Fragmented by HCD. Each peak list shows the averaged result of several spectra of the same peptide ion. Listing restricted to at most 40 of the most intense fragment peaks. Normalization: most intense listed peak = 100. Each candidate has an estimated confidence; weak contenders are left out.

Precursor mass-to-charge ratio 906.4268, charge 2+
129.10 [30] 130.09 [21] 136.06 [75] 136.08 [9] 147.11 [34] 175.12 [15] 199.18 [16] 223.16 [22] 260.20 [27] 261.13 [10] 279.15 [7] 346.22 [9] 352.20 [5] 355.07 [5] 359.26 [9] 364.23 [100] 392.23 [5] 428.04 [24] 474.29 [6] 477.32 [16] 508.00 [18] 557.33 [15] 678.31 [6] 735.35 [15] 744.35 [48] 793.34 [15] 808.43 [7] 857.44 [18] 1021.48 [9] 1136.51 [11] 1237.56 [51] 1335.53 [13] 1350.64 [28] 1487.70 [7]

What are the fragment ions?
[(147.11, "y1 +K"), (260.20, "y2 +L"), (359.26, "y3 +V"), (474.29, "y4 +D"), (1335.53, "y11"), (793.34, "y13(2+) +HL"), (364.23, "b3 +IIH"), (477.32, "b4 +L"), (808.43, "b7 +TDD"), (129.10, "y1-H2O"), (130.09, "y1-NH3"), (557.33, "y5-H3PO4"), (1021.48, "y9-H3PO4"), (1136.51, "y10-H3PO4"), (1237.56, "y11-H3PO4"), (1350.64, "y12-H3PO4"), (1487.70, "y13-H3PO4"), (744.35, "y13-H3PO4(2+)"), (346.22, "b3-H2O"), (678.31, "b12-H3PO4(2+)"), (199.18, "a2"), (857.44, "precursor-H3PO4(2+)"), (352.20, "int(HLT)")]

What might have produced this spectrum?
  IIHLTDDSFDT(ph)DVLK (98%)

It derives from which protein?
Thioredoxin 1 (trxA, P0AA25), residues 5 to 19.

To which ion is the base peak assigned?
For m/z 364.23, the assignment is b3: the first 3 residues (IIH), charge 1+.

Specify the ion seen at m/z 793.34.
Peak m/z 793.34 -> y13(2+): the last 13 residues (HLTDDSFDTDVLK), charge 2+.